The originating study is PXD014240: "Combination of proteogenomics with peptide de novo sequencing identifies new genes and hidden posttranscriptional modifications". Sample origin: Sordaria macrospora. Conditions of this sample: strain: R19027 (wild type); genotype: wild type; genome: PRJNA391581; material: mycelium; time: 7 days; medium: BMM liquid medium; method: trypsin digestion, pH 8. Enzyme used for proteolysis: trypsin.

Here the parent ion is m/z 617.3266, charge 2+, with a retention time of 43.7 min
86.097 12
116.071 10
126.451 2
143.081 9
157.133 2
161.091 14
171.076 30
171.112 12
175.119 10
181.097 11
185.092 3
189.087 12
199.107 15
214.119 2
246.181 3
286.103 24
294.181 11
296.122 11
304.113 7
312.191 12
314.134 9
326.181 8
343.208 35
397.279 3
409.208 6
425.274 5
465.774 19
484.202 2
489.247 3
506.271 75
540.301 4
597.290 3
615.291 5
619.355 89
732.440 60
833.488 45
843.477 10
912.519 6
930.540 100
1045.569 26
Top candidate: STDPTLLYPAR, firm
Chemical formula: C55H88N14O18
Intensity explained: 91%
Backbone bonds with an ion: 8 of 10
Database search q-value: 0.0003
From protein: Uncharacterized protein (SMACR_01511, A0A8S8ZJU7)
Location: 50-60
Precursor neutral mass: 1232.639 Da
Peptide ends: one end was not made by the enzyme
Peak identities:
immonium L/I	86.097
a2	161.091
b2-H2O	171.076
int(PT-CO)	171.112
y1	175.119
int(PT-H2O)	181.097
b2	189.087
int(PT)	199.107
b3-H2O	286.103
int(PTL-H2O)	294.181
int(TDP-H2O)	296.122
b3	304.113
int(PTL)	312.191
int(TDP)	314.134
y3-NH3	326.181
y3	343.208
int(PTLL)	425.274
y8 2+	465.774
b5-H2O	484.202
y4-NH3	489.247
y4	506.271
b6-H2O	597.290
y5	619.355
y6	732.440
y7	833.488
y8	930.540
y9	1045.569